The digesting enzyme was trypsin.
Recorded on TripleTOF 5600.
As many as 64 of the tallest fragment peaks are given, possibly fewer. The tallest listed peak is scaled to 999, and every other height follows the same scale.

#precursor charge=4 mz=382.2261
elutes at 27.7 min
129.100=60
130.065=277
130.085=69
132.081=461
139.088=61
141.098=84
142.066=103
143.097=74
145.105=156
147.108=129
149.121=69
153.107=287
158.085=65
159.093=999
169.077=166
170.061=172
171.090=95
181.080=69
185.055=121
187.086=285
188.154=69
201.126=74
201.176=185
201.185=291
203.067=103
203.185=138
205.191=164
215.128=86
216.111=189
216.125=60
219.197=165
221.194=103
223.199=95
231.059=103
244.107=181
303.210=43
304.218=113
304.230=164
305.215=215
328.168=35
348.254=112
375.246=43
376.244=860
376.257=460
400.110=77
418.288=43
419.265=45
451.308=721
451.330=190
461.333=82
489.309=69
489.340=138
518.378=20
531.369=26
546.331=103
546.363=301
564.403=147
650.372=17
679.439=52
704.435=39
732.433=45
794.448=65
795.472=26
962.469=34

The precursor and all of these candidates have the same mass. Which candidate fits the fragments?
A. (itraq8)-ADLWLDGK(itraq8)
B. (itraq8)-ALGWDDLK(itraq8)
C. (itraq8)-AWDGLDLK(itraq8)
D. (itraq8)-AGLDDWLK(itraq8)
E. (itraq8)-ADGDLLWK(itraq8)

B
Number of matched b and y ions: 2 for A, 9 for B, 5 for C, 5 for D and 2 for E.

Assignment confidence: 0.99
Fragment matches:
m/z 159.093: immonium W
m/z 305.215: tag ion
m/z 348.254: a(1)
m/z 376.244: b(1)
m/z 451.308: y(1)
m/z 461.333: a(2)
m/z 489.340: b(2)
m/z 518.378: a(3)
m/z 546.363: b(3)
m/z 564.403: y(2)
m/z 679.439: y(3)
m/z 704.435: a(4)
m/z 732.433: b(4)
m/z 794.448: y(4)
m/z 962.469: b(6)